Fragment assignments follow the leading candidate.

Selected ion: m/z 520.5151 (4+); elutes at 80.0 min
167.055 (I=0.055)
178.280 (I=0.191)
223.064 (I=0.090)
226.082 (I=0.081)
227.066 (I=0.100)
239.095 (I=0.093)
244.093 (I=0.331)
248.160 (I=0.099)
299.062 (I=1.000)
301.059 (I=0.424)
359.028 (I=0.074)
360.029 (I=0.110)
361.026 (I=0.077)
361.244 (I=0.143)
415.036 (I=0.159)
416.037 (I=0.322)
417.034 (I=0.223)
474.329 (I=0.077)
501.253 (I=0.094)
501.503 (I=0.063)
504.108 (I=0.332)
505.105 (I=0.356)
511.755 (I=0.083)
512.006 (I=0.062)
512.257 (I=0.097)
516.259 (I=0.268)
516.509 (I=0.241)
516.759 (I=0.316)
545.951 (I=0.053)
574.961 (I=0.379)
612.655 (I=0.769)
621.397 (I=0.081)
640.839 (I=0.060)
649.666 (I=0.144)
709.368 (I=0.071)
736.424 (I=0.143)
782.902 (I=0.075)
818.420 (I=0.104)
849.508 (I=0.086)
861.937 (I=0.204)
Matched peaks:
y2 248.160
y3 361.244
y4 474.329
y5 621.397
y6 736.424
y7 849.508
y10++ 640.839
y11++ 709.368
y12++ 782.902
y13++ 818.420
y13+++ 545.951
y14++ 861.937
y14+++ 574.961
y15+++ 612.655
b2 244.093
b2-H2O 226.082
b2-NH3 227.066
precursor-NH3++++ 516.259
precursor-NH3++++ M+1 516.509
precursor-NH3++++ M+2 516.759
Best candidate: DQLSAFHYHMLDFLLTK [0.99]
Mass error: +0.8 ppm | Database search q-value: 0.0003 | Measured neutral mass: 2078.031 Da

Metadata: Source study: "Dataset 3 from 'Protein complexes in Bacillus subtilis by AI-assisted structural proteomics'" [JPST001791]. The sample material stems from Bacillus subtilis subsp. subtilis str. 168. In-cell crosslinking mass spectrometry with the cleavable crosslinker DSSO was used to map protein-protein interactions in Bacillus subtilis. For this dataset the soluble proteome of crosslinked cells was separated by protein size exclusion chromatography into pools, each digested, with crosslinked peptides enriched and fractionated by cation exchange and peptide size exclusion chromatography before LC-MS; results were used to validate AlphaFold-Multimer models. Cells crosslinked in suspension with DSSO, lysed; soluble proteome fractionated by protein SEC into pools; tryptic digestion; crosslinked peptides enriched by SCX and separated by peptide SEC; Orbitrap Fusion Lumos or Q Exactive HF LC-MS/MS. The sample: strain: 168; material: cells, soluble proteome; treatment: in-cell crosslinking with DSSO; extract: crosslinked peptides enriched by cation exchange and size exclusion chromatography. Enzyme: trypsin. The spectra were recorded on Orbitrap Fusion Lumos.